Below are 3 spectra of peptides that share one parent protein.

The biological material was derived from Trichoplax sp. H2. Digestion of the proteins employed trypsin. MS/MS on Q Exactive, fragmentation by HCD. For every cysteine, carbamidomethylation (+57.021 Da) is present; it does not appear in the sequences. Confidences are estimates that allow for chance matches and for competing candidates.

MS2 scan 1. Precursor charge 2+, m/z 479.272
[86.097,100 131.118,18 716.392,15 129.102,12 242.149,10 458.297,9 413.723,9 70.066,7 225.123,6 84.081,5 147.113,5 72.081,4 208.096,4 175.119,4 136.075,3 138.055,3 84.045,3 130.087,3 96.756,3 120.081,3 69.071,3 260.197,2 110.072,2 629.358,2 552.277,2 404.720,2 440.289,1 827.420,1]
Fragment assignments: [(147.113, "y1+ +K"), (260.197, "y2+ +L"), (458.297, "y4+ +PT"), (629.358, "y6+ +GN"), (716.392, "y7+ +S"), (242.149, "b2+ +IQ"), (129.102, "y1-H2O+"), (130.087, "y1-NH3+"), (440.289, "y4-H2O+"), (827.420, "y8-NH3+"), (413.723, "y8-H2O++"), (225.123, "b2-NH3+"), (70.066, "immonium P"), (84.045, "immonium Q-NH3"), (84.081, "immonium K-NH3"), (86.097, "immonium L/I")]
Sequence: IQSGNPTLK (confidence 99%)

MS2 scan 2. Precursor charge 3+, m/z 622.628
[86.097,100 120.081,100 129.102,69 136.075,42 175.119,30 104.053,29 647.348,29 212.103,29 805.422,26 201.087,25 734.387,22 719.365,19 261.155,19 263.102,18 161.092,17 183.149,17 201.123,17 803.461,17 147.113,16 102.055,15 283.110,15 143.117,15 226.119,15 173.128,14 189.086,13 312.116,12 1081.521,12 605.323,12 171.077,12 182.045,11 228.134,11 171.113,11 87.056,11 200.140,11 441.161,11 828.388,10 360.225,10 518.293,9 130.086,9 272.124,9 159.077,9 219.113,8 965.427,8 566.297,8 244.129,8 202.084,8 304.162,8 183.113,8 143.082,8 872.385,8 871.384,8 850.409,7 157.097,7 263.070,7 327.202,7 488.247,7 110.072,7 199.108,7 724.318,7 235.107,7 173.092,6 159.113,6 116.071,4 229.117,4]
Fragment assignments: [(147.113, "y1+ +K"), (261.155, "y2+ +N"), (360.225, "y3+ +V"), (518.293, "y5+ +GT"), (605.323, "y6+ +S"), (719.365, "y7+ +N"), (850.409, "y8+ +M"), (965.427, "y9+ +D"), (189.086, "b2+ +TS"), (129.102, "y1-H2O+"), (130.086, "y1-NH3+"), (244.129, "y2-NH3+"), (171.077, "b2-H2O+"), (161.092, "a2+"), (304.162, "internal GVF"), (87.056, "immonium N"), (104.053, "immonium M"), (120.081, "immonium F")]
Sequence: TSPNPTGVFDMNSGTVNK (confidence 99%)

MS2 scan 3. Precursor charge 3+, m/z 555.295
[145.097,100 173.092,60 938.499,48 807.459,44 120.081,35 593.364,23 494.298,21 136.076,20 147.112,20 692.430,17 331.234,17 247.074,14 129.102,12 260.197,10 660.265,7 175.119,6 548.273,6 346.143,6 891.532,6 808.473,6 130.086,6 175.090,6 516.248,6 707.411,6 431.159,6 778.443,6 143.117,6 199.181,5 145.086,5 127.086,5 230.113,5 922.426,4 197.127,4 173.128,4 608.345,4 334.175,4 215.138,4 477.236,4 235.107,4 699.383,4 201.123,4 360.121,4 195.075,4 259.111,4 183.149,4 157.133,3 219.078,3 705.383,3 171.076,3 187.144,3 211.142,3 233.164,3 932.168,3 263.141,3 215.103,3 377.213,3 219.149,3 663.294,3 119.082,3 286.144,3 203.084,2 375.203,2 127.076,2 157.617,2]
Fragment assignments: [(147.112, "y1+ +K"), (197.127, "y3++ +FV"), (494.298, "y4+ +T"), (608.345, "y5+ +N"), (707.411, "y6+ +V"), (778.443, "y7+ +A"), (891.532, "y8+ +L"), (230.113, "b2+ +TQ"), (660.265, "b6+"), (129.102, "y1-H2O+"), (130.086, "y1-NH3+"), (120.081, "immonium F")]
Sequence: TQPDM[Oxidation]AILAVNTFVK (confidence 99%)

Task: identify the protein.
AP complex subunit beta (TRIADDRAFT_57237, B3RYW3, Trichoplax adhaerens).

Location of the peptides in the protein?
TQPDMAILAVNTFVK (76-90), TSPNPTGVFDMNSGTVNK (187-204), IQSGNPTLK (904-912).

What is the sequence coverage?
42 of 936 residues, which is 4%.